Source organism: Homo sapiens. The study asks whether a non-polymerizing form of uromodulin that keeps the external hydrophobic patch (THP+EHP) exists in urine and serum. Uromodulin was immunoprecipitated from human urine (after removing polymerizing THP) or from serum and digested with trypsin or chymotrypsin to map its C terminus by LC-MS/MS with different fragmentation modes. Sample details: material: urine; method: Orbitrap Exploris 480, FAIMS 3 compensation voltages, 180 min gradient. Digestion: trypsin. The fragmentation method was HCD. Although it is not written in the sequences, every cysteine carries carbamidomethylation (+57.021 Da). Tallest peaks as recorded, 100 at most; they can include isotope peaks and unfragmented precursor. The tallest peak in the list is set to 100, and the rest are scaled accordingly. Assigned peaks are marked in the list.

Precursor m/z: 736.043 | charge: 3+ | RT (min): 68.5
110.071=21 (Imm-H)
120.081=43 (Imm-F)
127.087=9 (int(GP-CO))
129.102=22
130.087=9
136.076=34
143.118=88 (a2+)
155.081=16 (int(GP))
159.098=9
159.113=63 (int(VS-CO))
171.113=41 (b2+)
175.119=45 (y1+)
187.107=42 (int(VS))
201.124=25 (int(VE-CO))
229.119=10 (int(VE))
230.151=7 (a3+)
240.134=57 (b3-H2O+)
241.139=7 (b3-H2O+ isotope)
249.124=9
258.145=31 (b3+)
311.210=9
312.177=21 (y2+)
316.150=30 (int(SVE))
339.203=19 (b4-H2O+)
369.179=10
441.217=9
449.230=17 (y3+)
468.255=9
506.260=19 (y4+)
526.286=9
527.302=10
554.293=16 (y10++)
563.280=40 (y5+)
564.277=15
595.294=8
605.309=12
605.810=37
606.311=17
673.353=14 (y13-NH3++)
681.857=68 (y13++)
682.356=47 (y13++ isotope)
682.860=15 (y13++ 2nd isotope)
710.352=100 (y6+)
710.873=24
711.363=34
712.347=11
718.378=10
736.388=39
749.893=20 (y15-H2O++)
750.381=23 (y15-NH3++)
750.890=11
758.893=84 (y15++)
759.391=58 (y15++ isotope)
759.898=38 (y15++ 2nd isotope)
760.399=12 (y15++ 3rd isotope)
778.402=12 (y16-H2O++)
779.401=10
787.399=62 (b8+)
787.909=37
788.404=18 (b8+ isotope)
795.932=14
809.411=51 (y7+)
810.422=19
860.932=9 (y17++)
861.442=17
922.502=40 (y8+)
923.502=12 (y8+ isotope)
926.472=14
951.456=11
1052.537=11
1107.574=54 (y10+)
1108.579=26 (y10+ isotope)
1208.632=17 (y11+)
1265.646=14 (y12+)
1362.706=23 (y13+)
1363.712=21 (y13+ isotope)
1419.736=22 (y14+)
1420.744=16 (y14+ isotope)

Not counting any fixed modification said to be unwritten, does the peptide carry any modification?
No modification to report.

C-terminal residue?
That is arginine (R).

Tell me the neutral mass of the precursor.
A neutral mass of 2205.107 Da follows from (m/z − 1.00728) × 3.

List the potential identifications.
#1 AVSVEFGPGPGTGQLVFGGHHR (0.99)

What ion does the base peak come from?
m/z 710.352 corresponds to y6+, i.e. the last 6 residues (FGGHHR), charge 1+.

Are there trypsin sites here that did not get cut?
It has none.